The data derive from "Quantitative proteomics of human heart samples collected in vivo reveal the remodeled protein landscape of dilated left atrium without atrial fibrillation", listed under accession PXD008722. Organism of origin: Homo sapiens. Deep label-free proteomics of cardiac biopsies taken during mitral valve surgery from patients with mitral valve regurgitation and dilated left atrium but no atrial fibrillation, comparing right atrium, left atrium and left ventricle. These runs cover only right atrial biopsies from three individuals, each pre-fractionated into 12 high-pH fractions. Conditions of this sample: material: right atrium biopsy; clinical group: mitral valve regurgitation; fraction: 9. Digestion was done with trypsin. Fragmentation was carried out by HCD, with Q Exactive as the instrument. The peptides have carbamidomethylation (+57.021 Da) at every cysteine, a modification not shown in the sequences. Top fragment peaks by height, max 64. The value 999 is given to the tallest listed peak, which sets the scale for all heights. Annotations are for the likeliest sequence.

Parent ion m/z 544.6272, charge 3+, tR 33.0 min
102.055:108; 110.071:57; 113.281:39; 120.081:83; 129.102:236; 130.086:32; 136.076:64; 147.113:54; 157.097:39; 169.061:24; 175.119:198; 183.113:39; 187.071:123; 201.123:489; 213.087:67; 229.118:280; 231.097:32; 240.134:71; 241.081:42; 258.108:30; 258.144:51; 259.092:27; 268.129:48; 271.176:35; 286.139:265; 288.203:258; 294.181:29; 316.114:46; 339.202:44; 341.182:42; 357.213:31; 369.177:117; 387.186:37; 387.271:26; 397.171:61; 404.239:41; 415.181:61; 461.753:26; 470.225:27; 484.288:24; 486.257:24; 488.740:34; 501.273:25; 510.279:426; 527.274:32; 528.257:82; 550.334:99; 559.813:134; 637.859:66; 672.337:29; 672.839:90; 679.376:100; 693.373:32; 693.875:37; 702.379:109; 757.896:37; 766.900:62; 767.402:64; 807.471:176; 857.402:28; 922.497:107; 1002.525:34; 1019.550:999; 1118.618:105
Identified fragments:
m/z 175.119: y1 +R
m/z 288.203: y2 +L
m/z 387.271: y3 +V
m/z 550.334: y4 +Y
m/z 679.376: y5 +E
m/z 807.471: y6 +K
m/z 404.239: y6 2+
m/z 922.497: y7 +D
m/z 461.753: y7 2+
m/z 1019.550: y8 +P
m/z 510.279: y8 2+
m/z 1118.618: y9 +V
m/z 559.813: y9 2+
m/z 637.859: y11 2+ +GV
m/z 702.379: y12 2+ +E
m/z 766.900: y13 2+ +E
m/z 229.118: b2 +VE
m/z 415.181: b4 +EG
m/z 672.839: b12 2+
m/z 271.176: y2-NH3
m/z 1002.525: y8-NH3
m/z 501.273: y8-H2O 2+
m/z 693.373: y12-H2O 2+
m/z 757.896: y13-H2O 2+
m/z 397.171: b4-H2O
m/z 201.123: a2
m/z 387.186: a4
m/z 129.102: int. GV-CO
m/z 157.097: int. GV
m/z 169.061: int. EG-H2O
m/z 187.071: int. EG
m/z 213.087: int. PD
m/z 231.097: int. EE-CO
m/z 240.134: int. KE-H2O
m/z 241.081: int. EE-H2O
m/z 258.144: int. KE
m/z 259.092: int. EE
m/z 268.129: int. EGV-H2O
m/z 286.139: int. EGV
m/z 316.114: int. EEG
m/z 341.182: int. PDK
m/z 470.225: int. PDKE
m/z 102.055: immonium E
m/z 136.076: immonium Y
m/z 693.875: y12-H2O 2+ iso1
m/z 767.402: y13 2+ iso1
Peptide matches:
  VEEGVVPDKEYVLR: very strong
Theoretical neutral mass: 1630.8566 Da; Precursor error: +1.9 ppm; Matched intensity: 87%; Bond coverage: 13 of 13; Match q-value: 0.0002; Taxon: Homo sapiens